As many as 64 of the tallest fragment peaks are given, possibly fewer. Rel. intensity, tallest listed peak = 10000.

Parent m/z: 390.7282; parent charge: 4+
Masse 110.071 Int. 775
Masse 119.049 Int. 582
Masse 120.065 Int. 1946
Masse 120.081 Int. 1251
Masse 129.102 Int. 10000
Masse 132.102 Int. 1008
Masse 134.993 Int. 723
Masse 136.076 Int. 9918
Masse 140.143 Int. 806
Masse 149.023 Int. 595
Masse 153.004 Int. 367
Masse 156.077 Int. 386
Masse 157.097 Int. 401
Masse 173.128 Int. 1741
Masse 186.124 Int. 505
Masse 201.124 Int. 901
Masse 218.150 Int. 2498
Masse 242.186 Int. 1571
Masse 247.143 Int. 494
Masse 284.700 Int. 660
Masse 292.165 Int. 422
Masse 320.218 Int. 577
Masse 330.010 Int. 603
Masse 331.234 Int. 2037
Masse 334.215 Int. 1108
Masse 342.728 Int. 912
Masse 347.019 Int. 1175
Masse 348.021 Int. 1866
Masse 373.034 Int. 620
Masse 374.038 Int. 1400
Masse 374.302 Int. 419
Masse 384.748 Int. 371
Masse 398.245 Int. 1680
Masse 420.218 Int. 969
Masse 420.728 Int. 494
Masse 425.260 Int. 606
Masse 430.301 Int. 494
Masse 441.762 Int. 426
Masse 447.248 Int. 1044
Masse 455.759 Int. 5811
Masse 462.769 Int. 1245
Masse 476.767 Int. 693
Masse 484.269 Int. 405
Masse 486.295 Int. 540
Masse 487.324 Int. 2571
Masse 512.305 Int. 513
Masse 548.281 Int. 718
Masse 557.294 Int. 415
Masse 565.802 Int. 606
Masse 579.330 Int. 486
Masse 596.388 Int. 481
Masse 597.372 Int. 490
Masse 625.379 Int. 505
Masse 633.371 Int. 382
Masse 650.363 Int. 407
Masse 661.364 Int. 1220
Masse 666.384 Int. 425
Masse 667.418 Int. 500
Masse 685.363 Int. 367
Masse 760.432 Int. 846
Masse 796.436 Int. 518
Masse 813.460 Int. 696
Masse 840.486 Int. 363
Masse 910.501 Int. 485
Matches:
1. PKRTIAQDYGVLKA - 99%
PTMs: none | Theoretical neutral mass: 1558.8831 Da | Precursor mass error: +0.4 ppm | Bonds covered: 8 of 13 | Protein: Peroxiredoxin-1 (PRDX1, Q06830) | Order not shown by the fragments: P1-I5, K13-A14
Fragment annotation:
Masse 110.071 Int. 775 unknown
Masse 119.049 Int. 582 unknown
Masse 120.065 Int. 1946 unknown
Masse 120.081 Int. 1251 unknown
Masse 129.102 Int. 10000 int(GV-CO)
Masse 132.102 Int. 1008 unknown
Masse 134.993 Int. 723 unknown
Masse 136.076 Int. 9918 imm(Y)
Masse 140.143 Int. 806 unknown
Masse 149.023 Int. 595 unknown
Masse 153.004 Int. 367 unknown
Masse 156.077 Int. 386 unknown
Masse 157.097 Int. 401 int(GV)
Masse 173.128 Int. 1741 unknown
Masse 186.124 Int. 505 unknown
Masse 201.124 Int. 901 y2-NH3
Masse 218.150 Int. 2498 y2
Masse 242.186 Int. 1571 int(LK)
Masse 247.143 Int. 494 unknown
Masse 284.700 Int. 660 unknown
Masse 292.165 Int. 422 unknown
Masse 320.218 Int. 577 unknown
Masse 330.010 Int. 603 unknown
Masse 331.234 Int. 2037 y3
Masse 334.215 Int. 1108 b6 2+
Masse 342.728 Int. 912 unknown
Masse 347.019 Int. 1175 unknown
Masse 348.021 Int. 1866 unknown
Masse 373.034 Int. 620 unknown
Masse 374.038 Int. 1400 unknown
Masse 374.302 Int. 419 unknown
Masse 384.748 Int. 371 unknown
Masse 398.245 Int. 1680 b7 2+
Masse 420.218 Int. 969 unknown
Masse 420.728 Int. 494 unknown
Masse 425.260 Int. 606 unknown
Masse 430.301 Int. 494 y4
Masse 441.762 Int. 426 unknown
Masse 447.248 Int. 1044 unknown
Masse 455.759 Int. 5811 b8 2+
Masse 462.769 Int. 1245 unknown
Masse 476.767 Int. 693 unknown
Masse 484.269 Int. 405 unknown
Masse 486.295 Int. 540 unknown
Masse 487.324 Int. 2571 y5
Masse 512.305 Int. 513 unknown
Masse 548.281 Int. 718 unknown
Masse 557.294 Int. 415 b10-NH3 2+
Masse 565.802 Int. 606 b10 2+
Masse 579.330 Int. 486 unknown
Masse 596.388 Int. 481 b5
Masse 597.372 Int. 490 unknown
Masse 625.379 Int. 505 unknown
Masse 633.371 Int. 382 unknown
Masse 650.363 Int. 407 unknown
Masse 661.364 Int. 1220 unknown
Masse 666.384 Int. 425 unknown
Masse 667.418 Int. 500 b6
Masse 685.363 Int. 367 unknown
Masse 760.432 Int. 846 unknown
Masse 796.436 Int. 518 unknown
Masse 813.460 Int. 696 unknown
Masse 840.486 Int. 363 unknown
Masse 910.501 Int. 485 b8

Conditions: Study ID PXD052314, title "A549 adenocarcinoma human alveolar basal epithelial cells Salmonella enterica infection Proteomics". Organisms in this study: Escherichia coli and Homo sapiens. Recorded for this sample: strain: A549; material: cells. The peptides were not produced by a protease digestion step. Tandem mass spectra were obtained on Orbitrap Exploris 480 by means of HCD fragmentation.